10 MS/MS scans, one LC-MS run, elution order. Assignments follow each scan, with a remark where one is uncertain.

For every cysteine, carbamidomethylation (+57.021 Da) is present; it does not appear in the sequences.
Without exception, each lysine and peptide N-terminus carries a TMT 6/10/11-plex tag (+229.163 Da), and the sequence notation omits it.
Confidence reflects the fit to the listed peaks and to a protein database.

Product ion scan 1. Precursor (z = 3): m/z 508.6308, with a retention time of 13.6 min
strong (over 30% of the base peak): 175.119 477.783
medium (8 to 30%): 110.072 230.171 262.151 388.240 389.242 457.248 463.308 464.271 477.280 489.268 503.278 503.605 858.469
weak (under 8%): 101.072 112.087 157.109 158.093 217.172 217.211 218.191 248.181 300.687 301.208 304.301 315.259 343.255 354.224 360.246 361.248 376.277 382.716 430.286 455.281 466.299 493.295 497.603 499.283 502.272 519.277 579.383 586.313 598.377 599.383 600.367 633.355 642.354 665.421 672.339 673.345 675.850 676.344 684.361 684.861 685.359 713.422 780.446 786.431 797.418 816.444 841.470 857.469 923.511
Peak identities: 376.277 is y1 +K; 463.308 is y2 +S; 600.367 is y3 +H; 300.687 is y3++; 816.444 is y5 +SE; 466.299 is b2 +VH; 579.383 is b3 +L; 354.224 is b4++ +Q; 923.511 is b6 +SE; 101.072 is Q immonium; 110.072 is H immonium; 230.171 is whole tag
Peptide matches:
#1 VHLQSEHSK isolated at M+1 [70%]

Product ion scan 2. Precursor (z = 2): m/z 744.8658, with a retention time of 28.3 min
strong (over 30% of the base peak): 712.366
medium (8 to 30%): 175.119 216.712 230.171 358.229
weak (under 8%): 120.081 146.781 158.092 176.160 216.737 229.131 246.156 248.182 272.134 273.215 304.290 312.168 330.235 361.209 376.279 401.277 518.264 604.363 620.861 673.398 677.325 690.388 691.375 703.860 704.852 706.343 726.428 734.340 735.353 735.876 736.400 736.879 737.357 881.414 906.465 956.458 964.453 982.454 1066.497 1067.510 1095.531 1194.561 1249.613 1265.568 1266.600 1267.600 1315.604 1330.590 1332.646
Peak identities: 175.119 is y1 +R; 246.156 is y2 +A; 358.229 is b1 +Q; 518.264 is b2 +C; 734.340 is b4 +SE; 881.414 is b5 +F; 982.454 is b6 +T; 1095.531 is b7 +L; 158.092 is y1-NH3; 229.131 is y2-NH3; 737.357 is y6-NH3; 906.465 is y8-CH4SO; 1066.497 is y9-CH4SO; 964.453 is b6-H2O; 1249.613 is b9-CH4SO; 330.235 is a1; 706.343 is a4; 712.366 is prec-CH4SO++; 735.353 is prec-H2O++; 120.081 is F immonium; 230.171 is whole tag; 1067.510 is y9-CH4SO isotope
Peptide matches:
#1 QCSEFTLM[Oxidation]AR isolated at M+1 [99%]

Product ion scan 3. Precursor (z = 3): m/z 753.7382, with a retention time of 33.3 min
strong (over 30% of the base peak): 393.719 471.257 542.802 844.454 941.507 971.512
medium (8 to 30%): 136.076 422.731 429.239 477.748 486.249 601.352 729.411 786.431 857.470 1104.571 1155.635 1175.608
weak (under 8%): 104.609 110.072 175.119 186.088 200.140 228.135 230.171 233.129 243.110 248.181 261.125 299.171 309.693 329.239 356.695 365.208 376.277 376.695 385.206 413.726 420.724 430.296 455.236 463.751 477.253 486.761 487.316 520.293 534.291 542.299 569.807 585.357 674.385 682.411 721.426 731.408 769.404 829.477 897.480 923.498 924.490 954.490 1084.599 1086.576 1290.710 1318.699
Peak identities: 175.119 is y1 +R; 674.385 is y6; 731.408 is y7 +G; 844.454 is y8 +P[Oxidation]; 422.731 is y8++; 941.507 is y9 +P; 471.257 is y9++; 1104.571 is y10 +Y; 1175.608 is y11 +A; 329.239 is b1 +V; 601.352 is b4 +TGN; 729.411 is b5 +Q; 786.431 is b6 +G; 857.470 is b7 +A; 971.512 is b8 +N; 1084.599 is b9 +I; 1155.635 is b10 +A; 1318.699 is b11 +Y; 413.726 is y8-H2O++; 923.498 is y9-H2O; 769.404 is b6-NH3; 954.490 is b8-NH3; 829.477 is a7; 1290.710 is a11; 186.088 is int(QG); 200.140 is int(NI-CO); 228.135 is int(NI); 233.129 is int(YP-CO); 243.110 is int(NQ); 261.125 is int(YP); 299.171 is int(ANI); 136.076 is Y immonium; 230.171 is whole tag
Peptide matches:
#1 VTGNQGANIAYPP[Oxidation]GSTPTIR [90%]

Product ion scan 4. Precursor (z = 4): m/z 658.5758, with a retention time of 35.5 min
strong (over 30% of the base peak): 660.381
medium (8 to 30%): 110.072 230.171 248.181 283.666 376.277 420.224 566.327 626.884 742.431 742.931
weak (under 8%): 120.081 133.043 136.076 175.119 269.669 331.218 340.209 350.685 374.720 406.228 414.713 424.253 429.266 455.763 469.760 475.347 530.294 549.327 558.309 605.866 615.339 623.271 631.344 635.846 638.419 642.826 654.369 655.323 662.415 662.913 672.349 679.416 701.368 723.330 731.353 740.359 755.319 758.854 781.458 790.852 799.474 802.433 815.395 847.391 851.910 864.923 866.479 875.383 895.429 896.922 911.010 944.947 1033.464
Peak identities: 376.277 is y1 +K; 475.347 is y2 +V; 638.419 is y3 +Y; 755.319 is y10++; 790.852 is y11++ +A; 847.391 is y12++ +L; 896.922 is y13++ +V; 429.266 is b2 +QA; 566.327 is b3 +H; 283.666 is b3++; 679.416 is b4 +L; 340.209 is b4++; 420.224 is b5++ +C; 469.760 is b6++ +V; 875.383 is b13++; 723.330 is y10-CH4SO++; 758.854 is y11-CH4SO++; 815.395 is y12-CH4SO++; 864.923 is y13-CH4SO++; 110.072 is H immonium; 133.043 is C(cam) immonium; 136.076 is Y immonium; 230.171 is whole tag
Peptide matches:
#1 QAHLCVLASNCDEPM[Oxidation]YVK + a sodium ion in place of a proton (+21.982 Da) (site open) [80%]
#2 QAHLCVLASNCDEP[Oxidation]MYVK with a sodium ion in place of a proton (+21.982 Da) (unlocalised) [10%]

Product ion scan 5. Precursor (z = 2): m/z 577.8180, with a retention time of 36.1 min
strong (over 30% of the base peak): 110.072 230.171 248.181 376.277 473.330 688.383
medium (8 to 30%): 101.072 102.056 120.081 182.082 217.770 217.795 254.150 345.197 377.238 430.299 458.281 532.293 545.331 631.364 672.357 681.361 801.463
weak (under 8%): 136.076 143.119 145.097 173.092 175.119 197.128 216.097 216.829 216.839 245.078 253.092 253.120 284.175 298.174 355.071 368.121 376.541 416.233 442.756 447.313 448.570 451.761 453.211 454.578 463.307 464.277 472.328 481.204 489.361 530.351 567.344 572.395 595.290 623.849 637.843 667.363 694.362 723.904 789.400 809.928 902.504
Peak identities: 182.082 is y1 +Y; 253.120 is y2 +A; 532.293 is b4; 631.364 is b5 +V; 688.383 is b6 +G; 801.463 is b7 +L; 902.504 is b8 +T; 136.076 is Y immonium; 230.171 is whole tag
Peptide matches:
#1 GSSAVGLTAY [80%]

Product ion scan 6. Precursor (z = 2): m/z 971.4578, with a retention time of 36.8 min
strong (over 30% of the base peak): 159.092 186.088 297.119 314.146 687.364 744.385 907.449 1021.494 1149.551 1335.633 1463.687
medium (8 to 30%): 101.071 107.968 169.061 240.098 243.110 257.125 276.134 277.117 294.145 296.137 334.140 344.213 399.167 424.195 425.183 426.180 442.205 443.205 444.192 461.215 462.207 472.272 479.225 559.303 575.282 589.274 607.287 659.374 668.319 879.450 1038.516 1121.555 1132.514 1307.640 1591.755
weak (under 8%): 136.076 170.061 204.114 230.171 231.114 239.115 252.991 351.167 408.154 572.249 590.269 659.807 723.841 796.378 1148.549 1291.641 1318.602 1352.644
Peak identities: 294.145 is y2 +QF; 351.167 is y3 +G; 479.225 is y4 +Q; 607.287 is y5 +Q; 344.213 is b1 +N; 472.272 is b2 +Q; 559.303 is b3 +S; 687.364 is b4 +Q; 744.385 is b5 +G; 907.449 is b6 +Y; 1021.494 is b7 +N; 1149.551 is b8 +Q; 1335.633 is b9 +W; 1463.687 is b10 +Q; 1591.755 is b11 +Q; 276.134 is y2-H2O; 277.117 is y2-NH3; 334.140 is y3-NH3; 461.215 is y4-H2O; 1132.514 is b8-NH3; 1318.602 is b9-NH3; 879.450 is a6; 1121.555 is a8; 1307.640 is a9; 186.088 is int(QG); 243.110 is int(NQ); 257.125 is int(QQ); 314.146 is int(QQG); 442.205 is int(QQGQ); 443.205 is int(QWQ); 101.071 is Q immonium; 136.076 is Y immonium; 159.092 is W immonium; 230.171 is whole tag
Peptide matches:
#1 NQSQGYNQWQQGQF [99%]

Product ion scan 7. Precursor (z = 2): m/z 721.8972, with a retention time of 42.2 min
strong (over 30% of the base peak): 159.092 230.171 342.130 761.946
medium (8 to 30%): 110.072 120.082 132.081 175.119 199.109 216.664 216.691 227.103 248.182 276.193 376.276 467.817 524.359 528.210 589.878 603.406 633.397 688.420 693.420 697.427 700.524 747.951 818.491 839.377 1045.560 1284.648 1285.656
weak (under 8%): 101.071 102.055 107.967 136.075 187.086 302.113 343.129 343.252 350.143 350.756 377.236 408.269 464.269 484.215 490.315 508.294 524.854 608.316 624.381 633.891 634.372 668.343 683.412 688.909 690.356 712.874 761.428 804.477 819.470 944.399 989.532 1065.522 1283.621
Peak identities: 376.276 is y1 +K; 490.315 is y2 +N; 603.406 is y3 +L; 377.236 is b1 +F; 464.269 is b2 +S; 839.377 is b5 +MED; 712.874 is prec-NH3++; 102.055 is E immonium; 120.082 is F immonium; 230.171 is whole tag
Peptide matches:
#1 FSMEDLNK isolated at M+1 [70%]

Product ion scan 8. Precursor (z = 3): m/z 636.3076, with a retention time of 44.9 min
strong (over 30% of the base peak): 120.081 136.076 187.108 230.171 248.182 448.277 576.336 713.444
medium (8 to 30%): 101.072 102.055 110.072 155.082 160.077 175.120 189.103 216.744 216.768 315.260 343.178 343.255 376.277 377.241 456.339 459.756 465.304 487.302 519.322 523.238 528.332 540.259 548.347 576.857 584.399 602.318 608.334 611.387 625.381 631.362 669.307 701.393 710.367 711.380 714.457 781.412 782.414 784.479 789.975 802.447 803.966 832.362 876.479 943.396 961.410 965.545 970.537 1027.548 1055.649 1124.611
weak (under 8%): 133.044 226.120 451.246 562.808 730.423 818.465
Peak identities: 175.120 is y1 +R; 189.103 is y3++ +AM; 540.259 is y4 +Y; 669.307 is y5 +E; 832.362 is y6 +Y; 961.410 is y7 +E; 377.241 is b1 +F; 448.277 is b2 +A; 576.336 is b3 +Q; 730.423 is b5 +PG; 523.238 is y4-NH3; 943.396 is y7-H2O; 781.412 is b6-H2O; 782.414 is b6-NH3; 548.347 is a3; 101.072 is Q immonium; 102.055 is E immonium; 120.081 is F immonium; 136.076 is Y immonium; 230.171 is whole tag
Peptide matches:
#1 FAQPGS[Dehydrated]FEYEYAMR [85%]

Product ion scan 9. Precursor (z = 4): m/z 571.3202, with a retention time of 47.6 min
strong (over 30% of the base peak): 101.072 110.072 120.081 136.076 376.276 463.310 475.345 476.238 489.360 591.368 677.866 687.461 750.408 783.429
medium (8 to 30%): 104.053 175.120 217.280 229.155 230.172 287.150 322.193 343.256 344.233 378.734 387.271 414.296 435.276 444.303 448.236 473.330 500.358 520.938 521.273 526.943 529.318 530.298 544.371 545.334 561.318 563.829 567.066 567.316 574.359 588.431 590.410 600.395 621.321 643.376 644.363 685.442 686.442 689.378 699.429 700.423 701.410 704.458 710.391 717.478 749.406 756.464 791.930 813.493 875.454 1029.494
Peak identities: 376.276 is y1 +K; 463.310 is y2 +S; 591.368 is y3 +Q; 704.458 is y4 +L; 710.391 is y10++; 791.930 is y11++ +Y; 343.256 is b1 +L; 444.303 is b2 +T; 700.423 is b4 +QQ; 686.442 is y4-H2O; 644.363 is y9-H2O++; 544.371 is a3; 567.066 is prec-NH3++++; 101.072 is Q immonium; 110.072 is H immonium; 136.076 is Y immonium; 230.172 is whole tag; 567.316 is prec-NH3++++ isotope
Peptide matches:
#1 LTQQYNELLHSLQSK with a sodium ion in place of a proton (+21.982 Da); the site is not settled [90%]

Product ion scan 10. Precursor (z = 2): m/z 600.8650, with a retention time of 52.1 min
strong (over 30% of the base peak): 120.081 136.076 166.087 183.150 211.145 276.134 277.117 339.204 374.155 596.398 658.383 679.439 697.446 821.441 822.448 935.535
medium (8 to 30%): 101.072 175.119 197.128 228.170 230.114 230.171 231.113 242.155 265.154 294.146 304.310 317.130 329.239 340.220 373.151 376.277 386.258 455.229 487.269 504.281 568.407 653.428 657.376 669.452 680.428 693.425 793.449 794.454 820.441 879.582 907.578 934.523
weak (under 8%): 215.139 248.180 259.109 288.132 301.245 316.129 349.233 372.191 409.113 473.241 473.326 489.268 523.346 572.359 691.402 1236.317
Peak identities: 166.087 is y1 +F; 294.146 is y2 +Q; 504.281 is y4 +PL; 329.239 is b1 +V; 386.258 is b2 +G; 596.398 is b4 +PI; 697.446 is b5 +T; 907.578 is b7 +PL; 276.134 is y2-H2O; 277.117 is y2-NH3; 679.439 is b5-H2O; 301.245 is a1; 568.407 is a4; 669.452 is a5; 879.582 is a7; 339.204 is int(PLQ); 101.072 is Q immonium; 120.081 is F immonium; 230.171 is whole tag
Peptide matches:
#1 VGPITPLQF [99%]

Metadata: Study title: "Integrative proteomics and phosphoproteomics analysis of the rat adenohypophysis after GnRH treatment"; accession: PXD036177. Source species: Rattus norvegicus. Sample conditions: material: adenohypophysis; multiplexed conditions: negative control and GnRH (gonadorelin) treated. Protein cleavage by trypsin. The measurements used Q Exactive HF as the mass spectrometer and HCD for fragmentation.